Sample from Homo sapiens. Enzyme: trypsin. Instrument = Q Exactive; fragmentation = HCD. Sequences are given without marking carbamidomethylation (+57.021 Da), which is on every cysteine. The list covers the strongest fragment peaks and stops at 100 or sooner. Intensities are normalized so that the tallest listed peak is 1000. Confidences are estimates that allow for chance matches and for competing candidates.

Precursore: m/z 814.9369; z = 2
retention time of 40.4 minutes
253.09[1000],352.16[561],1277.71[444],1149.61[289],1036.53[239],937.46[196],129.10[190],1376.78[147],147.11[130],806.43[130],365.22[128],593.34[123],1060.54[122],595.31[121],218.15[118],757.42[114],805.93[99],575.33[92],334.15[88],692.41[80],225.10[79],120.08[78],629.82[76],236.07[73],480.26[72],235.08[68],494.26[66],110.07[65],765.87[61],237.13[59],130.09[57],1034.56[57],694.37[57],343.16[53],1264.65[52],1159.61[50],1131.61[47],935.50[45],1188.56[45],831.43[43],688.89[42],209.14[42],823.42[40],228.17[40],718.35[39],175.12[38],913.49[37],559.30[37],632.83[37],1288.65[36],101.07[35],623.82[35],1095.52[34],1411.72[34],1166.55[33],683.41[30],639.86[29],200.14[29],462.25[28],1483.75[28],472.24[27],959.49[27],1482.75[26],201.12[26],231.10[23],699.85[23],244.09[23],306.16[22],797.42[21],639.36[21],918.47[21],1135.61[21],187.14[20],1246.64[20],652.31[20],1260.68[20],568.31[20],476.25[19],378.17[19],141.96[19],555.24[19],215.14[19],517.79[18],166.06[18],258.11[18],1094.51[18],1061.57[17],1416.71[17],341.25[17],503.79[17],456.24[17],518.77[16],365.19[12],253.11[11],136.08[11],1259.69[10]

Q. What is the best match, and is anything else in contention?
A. DHVKLVNEVTEFAK (confident, 99%)

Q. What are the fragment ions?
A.
mz,ion
147.11,y(1)
218.15,y(2)
365.22,y(3)
494.26,y(4)
595.31,y(5)
694.37,y(6)
823.42,y(7)
937.46,y(8)
1036.53,y(9)
518.77,y(9) 2+
1149.61,y(10)
1277.71,y(11)
639.36,y(11) 2+
1376.78,y(12)
688.89,y(12) 2+
757.42,y(13) 2+
253.09,b(2)
352.16,b(3)
480.26,b(4)
593.34,b(5)
692.41,b(6)
935.50,b(8)
1034.56,b(9)
517.79,b(9) 2+
1135.61,b(10)
568.31,b(10) 2+
1264.65,b(11)
632.83,b(11) 2+
1411.72,b(12)
1482.75,b(13)
129.10,y(1)-H2O
130.09,y(1)-NH3
200.14,y(2)-H2O
201.12,y(2)-NH3
476.25,y(4)-H2O
1131.61,y(10)-H2O
1259.69,y(11)-H2O
1260.68,y(11)-NH3
235.08,b(2)-H2O
334.15,b(3)-H2O
462.25,b(4)-H2O
575.33,b(5)-H2O
918.47,b(8)-NH3
559.30,b(10)-H2O 2+
1246.64,b(11)-H2O
623.82,b(11)-H2O 2+
225.10,a(2)
805.93,precursor-H2O 2+
209.14,HV-CO internal
228.17,VK internal
231.10,TE internal
237.13,HV internal
244.09,NE internal
341.25,VKL internal
343.16,VNE internal
378.17,TEF internal
456.24,LVNE internal
110.07,imm. H
120.08,imm. F
639.86,y(11) 2+ M+1
806.43,precursor-H2O 2+ M+1
1483.75,b(13) M+1

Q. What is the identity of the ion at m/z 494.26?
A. m/z 494.26 is assigned as y(4), that is, the last 4 residues (EFAK), charge 1+.

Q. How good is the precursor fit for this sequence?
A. Using the theoretical m/z of 814.9358, one obtains an error of +1.4 ppm.

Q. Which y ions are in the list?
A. y1, y2, y3, y4, y5, y6, y7, y8, y9, y10, y11, y12 and y13.

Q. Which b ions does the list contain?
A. b2, b3, b4, b5, b6, b8, b9, b10, b11, b12 and b13.